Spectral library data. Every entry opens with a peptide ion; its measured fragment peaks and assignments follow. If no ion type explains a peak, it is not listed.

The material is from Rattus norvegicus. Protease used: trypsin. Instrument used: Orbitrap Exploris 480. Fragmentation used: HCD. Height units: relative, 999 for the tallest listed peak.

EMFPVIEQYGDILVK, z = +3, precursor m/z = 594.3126
<pre>
120.081,999 [imm(F)]
136.076,508 [imm(Y)]
644.402,434 [y6]
807.459,362 [y7]
169.134,289 [internal-PV-CO]
147.113,281 [y1]
197.128,230 [internal-PV]
918.488,181 [y8-NH3]
1064.577,163 [y9]
129.102,148 [y1-H2O]
604.277,144 [b5]
935.519,136 [y8]
261.091,131 [b2]
310.211,124 [internal-PVI]
130.086,121 [y1-NH3]
439.254,116 [internal-PVIE]
245.128,115 [internal-FP]
717.377,113 [b6]
359.263,106 [y3]
246.182,105 [y2]
472.347,105 [y4]
233.095,105 [a2]
215.139,102 [internal-IE-CO]
699.361,101 [b6-H2O]
586.277,96 [b5-H2O]
217.135,84 [internal-FP-CO]
459.257,84 [y8-H2O++]
243.135,81 [internal-IE]
1046.561,73 [y9-H2O]
</pre>
Confidence in the match: firm

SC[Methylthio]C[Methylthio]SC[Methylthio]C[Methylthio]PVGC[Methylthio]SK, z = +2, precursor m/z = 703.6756
<pre>
209.041,999 [a2]
636.284,636 [y6]
237.036,635 [b2]
1170.307,551 [y10]
1021.310,495 [y9]
934.278,396 [y8]
440.163,387 [y4]
785.281,386 [y7]
386.033,127 [b3]
234.145,125 [y2]
147.113,91 [y1]
383.142,80 [y3]
368.022,74 [b3-H2O]
271.007,63 [internal-C[Methylthio]C[Methylthio]-CO]
129.102,62 [y1-H2O]
455.055,50 [b4-H2O]
403.149,42 [internal-C[Methylthio]PVG]
618.268,40 [y6-H2O]
299.001,40 [internal-C[Methylthio]C[Methylthio]]
169.133,40 [internal-PV-CO]
539.229,38 [y5]
197.129,36 [internal-PV]
1152.301,32 [y10-H2O]
254.149,30 [internal-PVG]
</pre>
Confidence in the match: firm